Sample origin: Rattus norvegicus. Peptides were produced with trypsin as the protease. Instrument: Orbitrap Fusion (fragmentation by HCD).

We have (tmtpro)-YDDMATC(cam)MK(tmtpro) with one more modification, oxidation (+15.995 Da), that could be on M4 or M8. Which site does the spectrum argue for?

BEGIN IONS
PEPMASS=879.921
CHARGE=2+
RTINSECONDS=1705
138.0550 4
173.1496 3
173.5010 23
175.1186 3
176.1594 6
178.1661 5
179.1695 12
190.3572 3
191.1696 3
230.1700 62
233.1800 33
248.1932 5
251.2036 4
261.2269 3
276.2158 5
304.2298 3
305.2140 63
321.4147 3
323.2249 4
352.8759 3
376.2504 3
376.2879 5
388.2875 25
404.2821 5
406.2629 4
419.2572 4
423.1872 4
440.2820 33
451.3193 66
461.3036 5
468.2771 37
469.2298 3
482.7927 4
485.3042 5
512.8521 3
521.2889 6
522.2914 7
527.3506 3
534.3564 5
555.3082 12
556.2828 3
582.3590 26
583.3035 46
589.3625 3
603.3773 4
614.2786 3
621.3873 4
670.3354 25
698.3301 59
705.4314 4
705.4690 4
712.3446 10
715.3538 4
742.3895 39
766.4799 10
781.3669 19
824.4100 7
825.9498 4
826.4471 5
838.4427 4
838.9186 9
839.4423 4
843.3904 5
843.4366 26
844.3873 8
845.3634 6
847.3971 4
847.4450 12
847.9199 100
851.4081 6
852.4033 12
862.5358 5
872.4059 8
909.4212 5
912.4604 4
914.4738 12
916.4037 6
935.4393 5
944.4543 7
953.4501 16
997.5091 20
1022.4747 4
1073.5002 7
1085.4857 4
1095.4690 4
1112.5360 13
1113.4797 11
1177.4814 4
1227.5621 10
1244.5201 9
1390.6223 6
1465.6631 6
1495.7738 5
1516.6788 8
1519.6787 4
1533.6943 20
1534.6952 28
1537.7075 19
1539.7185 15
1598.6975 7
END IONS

The site is M4, and the peptide is written (tmtpro)-YDDM(ox)ATC(cam)MK(tmtpro). The fragment evidence, y2 at 582.3590, y3 at 742.3895 and y4 at 843.4366, agrees with M4 but not with M8.

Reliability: 0.99
Peak identities: {"451.3193": "y1", "582.3590": "y2", "742.3895": "y3", "843.4366": "y4", "914.4738": "y5", "468.2771": "b1", "583.3035": "b2", "698.3301": "b3", "845.3634": "b4", "916.4037": "b5", "1177.4814": "b7", "997.5091": "y6-CH4SO", "1112.5360": "y7-CH4SO", "1227.5621": "y8-CH4SO", "781.3669": "b4-CH4SO", "852.4033": "b5-CH4SO", "953.4501": "b6-CH4SO", "1113.4797": "b7-CH4SO", "1244.5201": "b8-CH4SO", "440.2820": "a1", "555.3082": "a2", "670.3354": "a3", "847.9199": "p-CH4SO^2", "305.2140": "whole tag"}